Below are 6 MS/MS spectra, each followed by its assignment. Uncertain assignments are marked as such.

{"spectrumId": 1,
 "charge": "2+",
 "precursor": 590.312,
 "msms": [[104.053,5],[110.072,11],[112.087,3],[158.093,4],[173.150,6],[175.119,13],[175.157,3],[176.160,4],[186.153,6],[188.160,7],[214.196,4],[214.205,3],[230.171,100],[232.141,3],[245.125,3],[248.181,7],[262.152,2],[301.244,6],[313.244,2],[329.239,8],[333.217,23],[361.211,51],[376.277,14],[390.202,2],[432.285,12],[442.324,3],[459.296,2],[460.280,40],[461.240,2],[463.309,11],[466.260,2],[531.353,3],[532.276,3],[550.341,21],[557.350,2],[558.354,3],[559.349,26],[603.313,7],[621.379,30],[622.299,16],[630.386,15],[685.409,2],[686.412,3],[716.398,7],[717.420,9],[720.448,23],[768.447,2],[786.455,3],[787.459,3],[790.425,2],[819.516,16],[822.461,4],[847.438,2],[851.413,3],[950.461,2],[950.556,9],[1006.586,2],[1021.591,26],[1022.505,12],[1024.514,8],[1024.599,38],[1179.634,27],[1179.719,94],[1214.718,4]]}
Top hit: [TMT6plex]-C[Carbamidomethyl]AAALMASR (fairly confident)
Matched peaks:
  230.171 cleaved tag
  175.119 y1
  716.398 b5
  603.313 b4
  104.053 Imm-M
  158.093 y1-NH3
  245.125 y2-NH3
  532.276 b3
  112.087 Imm-R-NH3
  390.202 b1
  847.438 b6
  461.240 b2
  790.425 y8
  262.152 y2

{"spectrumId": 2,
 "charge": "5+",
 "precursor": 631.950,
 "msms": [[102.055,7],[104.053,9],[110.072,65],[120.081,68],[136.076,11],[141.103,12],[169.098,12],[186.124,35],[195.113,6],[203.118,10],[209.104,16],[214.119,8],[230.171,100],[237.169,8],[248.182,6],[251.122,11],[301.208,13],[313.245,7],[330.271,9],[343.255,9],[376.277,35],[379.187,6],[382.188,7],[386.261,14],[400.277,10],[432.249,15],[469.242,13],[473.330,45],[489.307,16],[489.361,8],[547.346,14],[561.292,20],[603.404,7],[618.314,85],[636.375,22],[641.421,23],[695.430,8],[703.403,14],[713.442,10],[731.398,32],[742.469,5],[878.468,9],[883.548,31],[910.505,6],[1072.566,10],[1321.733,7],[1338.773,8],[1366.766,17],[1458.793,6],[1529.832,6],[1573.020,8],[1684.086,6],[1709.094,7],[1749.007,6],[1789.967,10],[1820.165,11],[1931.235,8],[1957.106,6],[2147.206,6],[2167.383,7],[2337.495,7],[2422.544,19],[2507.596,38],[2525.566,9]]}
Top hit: [TMT6plex]-AMEGIFM[Oxidation]K[TMT6plex]PSELLK[TMT6plex]AEAHHAEL (tentative) or [TMT6plex]-AMEGIFMK[TMT6plex]PSELLK[TMT6plex]AEAH[Oxidation]HAEL (doubtful) or [TMT6plex]-AMEGIFMK[TMT6plex]P[Oxidation]SELLK[TMT6plex]AEAHHAEL (doubtful)
Positional isomers that this scan does not fully resolve.
Matched peaks for the leading candidate:
  230.171 cleaved tag
  618.314 b4
  120.081 Imm-F
  110.072 Imm-H
  731.398 b5
  561.292 b3
  432.249 b2
  703.403 a5
  469.242 y4
  301.208 b1
  878.468 b6
  104.053 Imm-M
  102.055 Imm-E

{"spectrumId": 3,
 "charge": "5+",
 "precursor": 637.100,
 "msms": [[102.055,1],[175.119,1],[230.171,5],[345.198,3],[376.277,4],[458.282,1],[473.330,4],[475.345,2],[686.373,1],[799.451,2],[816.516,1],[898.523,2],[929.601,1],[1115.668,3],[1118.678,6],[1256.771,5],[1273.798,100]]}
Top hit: [Acetyl]-AESGESGGPPGSQDSAAGAEGAGAPAAAASAEPK[TMT6plex] (tentative)
Matched peaks:
  230.171 cleaved tag
  376.277 y1
  473.330 y2
  102.055 Imm-E

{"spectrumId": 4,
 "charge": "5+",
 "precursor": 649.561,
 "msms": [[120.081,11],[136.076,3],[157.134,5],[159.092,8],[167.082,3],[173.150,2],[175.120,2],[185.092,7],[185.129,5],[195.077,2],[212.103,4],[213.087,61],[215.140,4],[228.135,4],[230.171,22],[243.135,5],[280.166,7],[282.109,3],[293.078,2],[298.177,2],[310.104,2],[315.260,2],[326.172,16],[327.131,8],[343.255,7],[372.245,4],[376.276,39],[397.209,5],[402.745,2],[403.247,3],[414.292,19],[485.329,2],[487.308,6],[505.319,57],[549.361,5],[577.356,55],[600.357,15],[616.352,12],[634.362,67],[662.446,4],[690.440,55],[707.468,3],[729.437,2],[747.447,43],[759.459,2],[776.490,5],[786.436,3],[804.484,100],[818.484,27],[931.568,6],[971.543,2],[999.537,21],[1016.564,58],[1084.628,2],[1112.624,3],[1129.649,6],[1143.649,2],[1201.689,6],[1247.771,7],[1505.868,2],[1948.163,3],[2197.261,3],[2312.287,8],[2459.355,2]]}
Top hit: [TMT6plex]-AAIDWFDGK[TMT6plex]EFSGNPIK[TMT6plex]VSFATR (fairly confident)
Matched peaks:
  230.171 cleaved tag
  600.357 b4
  120.081 Imm-F
  159.092 Imm-W
  1247.771 y9
  372.245 b2
  786.436 b5
  485.329 b3
  1505.868 y12
  175.120 y1

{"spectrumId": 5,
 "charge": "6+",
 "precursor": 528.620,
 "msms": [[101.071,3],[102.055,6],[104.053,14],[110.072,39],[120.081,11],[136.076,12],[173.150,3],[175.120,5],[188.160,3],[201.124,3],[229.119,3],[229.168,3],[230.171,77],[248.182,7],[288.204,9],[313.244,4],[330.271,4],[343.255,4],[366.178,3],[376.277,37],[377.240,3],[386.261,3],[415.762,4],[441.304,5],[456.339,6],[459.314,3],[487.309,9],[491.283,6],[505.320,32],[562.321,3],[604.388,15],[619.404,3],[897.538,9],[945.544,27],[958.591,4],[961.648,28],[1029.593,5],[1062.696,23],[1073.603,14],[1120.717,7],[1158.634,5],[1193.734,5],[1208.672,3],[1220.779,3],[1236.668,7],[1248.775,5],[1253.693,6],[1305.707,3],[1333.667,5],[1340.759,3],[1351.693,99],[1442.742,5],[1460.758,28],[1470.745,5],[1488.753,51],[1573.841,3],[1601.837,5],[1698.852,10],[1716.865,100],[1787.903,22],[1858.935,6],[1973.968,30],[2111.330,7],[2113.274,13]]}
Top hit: [TMT6plex]-NK[TMT6plex]EDQYDHLDAADMTK[TMT6plex]VEK[TMT6plex] (confident)
Matched peaks:
  1716.865 b10
  1351.693 b7
  230.171 cleaved tag
  1488.753 b8
  110.072 Imm-H
  376.277 y1
  505.320 y2
  1973.968 b13
  1460.758 a8
  961.648 y4
  945.544 b4
  1062.696 y5
  1787.903 b11
  604.388 y3
  104.053 Imm-M
  1073.603 b5
  136.076 Imm-Y
  1698.852 b10-H2O
  487.309 y2-H2O
  1236.668 b6
  102.055 Imm-E
  1858.935 b12
  441.304 internal TK[TMT6plex]-H2O
  1601.837 b9
  1470.745 b8-H2O
  1193.734 y6
  415.762 b3^2
  459.314 internal TK[TMT6plex]
  1573.841 a9
  1208.672 a6
  201.124 internal LD-CO
  101.071 Imm-Q
  366.178 internal DHL
  229.119 internal LD

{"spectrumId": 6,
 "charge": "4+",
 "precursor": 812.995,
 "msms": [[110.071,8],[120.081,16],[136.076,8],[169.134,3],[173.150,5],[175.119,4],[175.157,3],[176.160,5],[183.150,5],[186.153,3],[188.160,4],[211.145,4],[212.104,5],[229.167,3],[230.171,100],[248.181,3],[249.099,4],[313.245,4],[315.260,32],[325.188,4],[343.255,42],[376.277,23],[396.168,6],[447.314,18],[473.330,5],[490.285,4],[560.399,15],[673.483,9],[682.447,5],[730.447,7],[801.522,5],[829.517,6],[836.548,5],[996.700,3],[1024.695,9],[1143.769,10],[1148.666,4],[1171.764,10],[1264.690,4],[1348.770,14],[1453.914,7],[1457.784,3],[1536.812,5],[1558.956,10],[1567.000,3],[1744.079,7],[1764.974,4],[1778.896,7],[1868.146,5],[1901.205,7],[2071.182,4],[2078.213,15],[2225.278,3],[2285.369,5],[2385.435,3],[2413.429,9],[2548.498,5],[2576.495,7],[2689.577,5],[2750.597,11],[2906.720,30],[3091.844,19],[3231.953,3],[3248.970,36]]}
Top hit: [TMT6plex]-IPLNK[TMT6plex]FPGFAK[TMT6plex]PGTEQYLLAK[TMT6plex] (confident)
Matched peaks:
  230.171 cleaved tag
  343.255 b1
  3248.970 precursor
  315.260 a1
  2906.720 y20
  376.277 y1
  447.314 y2
  120.081 Imm-F
  2078.213 y15
  560.399 y3
  1348.770 y10
  1171.764 b6
  1143.769 a6
  2413.429 b16
  1024.695 b5
  673.483 y4
  136.076 Imm-Y
  2576.495 b17
  1901.205 b11
  730.447 internal PGFAK[TMT6plex]
  829.517 internal PLNK[TMT6plex]F
  2689.577 b18
  183.150 internal PL-CO
  836.548 y5
  682.447 internal PLNK[TMT6plex]
  2285.369 b15
  2548.498 a17
  211.145 internal PL
  325.188 internal PLN
  2385.435 a16
  996.700 a5
  2225.278 y16

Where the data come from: In terms of species, the sample is from Homo sapiens. Human iPSC-derived alveolar epithelial type 2 cells (iAEC2s) engineered with a doxycycline-inducible oncogenic KRAS G12D cassette were used to model the earliest events of lung adenocarcinoma initiation. Dox-exposed and vehicle-exposed cells were compared by TMT-labelled deep proteomics and phosphoproteomics; all eight samples were pooled in one TMT set, so every run holds both conditions. Digestion was done with trypsin. Source instrument: Q Exactive HF-X. Peaks come from MaxQuant's processed lists, in which most multiply charged fragments are given as 1+.